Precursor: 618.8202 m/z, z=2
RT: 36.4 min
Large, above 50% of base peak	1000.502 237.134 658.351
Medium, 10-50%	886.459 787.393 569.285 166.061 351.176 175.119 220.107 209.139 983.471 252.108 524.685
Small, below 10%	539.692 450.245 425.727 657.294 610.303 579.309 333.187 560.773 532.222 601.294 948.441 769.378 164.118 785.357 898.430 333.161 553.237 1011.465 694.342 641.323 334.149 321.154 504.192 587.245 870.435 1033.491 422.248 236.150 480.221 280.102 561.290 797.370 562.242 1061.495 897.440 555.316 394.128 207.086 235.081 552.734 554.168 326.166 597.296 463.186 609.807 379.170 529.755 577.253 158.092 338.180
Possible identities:
1. VHNVEPVESAR - secure
Mods: none
Backbone bonds with an ion: 7 of 10
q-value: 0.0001
From protein: Nucleobindin-2 (Nucb2, Q9JI85)
Position in protein: 34-44
Organism: Rattus norvegicus
Precursor neutral mass: 1235.626 Da
Ions assigned: {"175.119": "y1", "333.187": "y3", "658.351": "y6", "787.393": "y7", "886.459": "y8", "1000.502": "y9", "569.285": "y10²⁺", "237.134": "b2", "351.176": "b3", "450.245": "b4", "158.092": "y1-NH3", "641.323": "y6-NH3", "769.378": "y7-H2O", "983.471": "y9-NH3", "560.773": "y10-NH3²⁺", "334.149": "b3-NH3", "209.139": "a2", "422.248": "a4", "610.303": "prec-NH3²⁺", "252.108": "internal-HN", "480.221": "internal-HNVE"}

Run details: Derived from Rattus norvegicus. The sample: material: beta cell line (insulinoma cells); extract: anti-FLAG co-immunoprecipitate, on-bead tryptic digest. Digestion of the proteins employed trypsin. Measured on Q Exactive (HCD).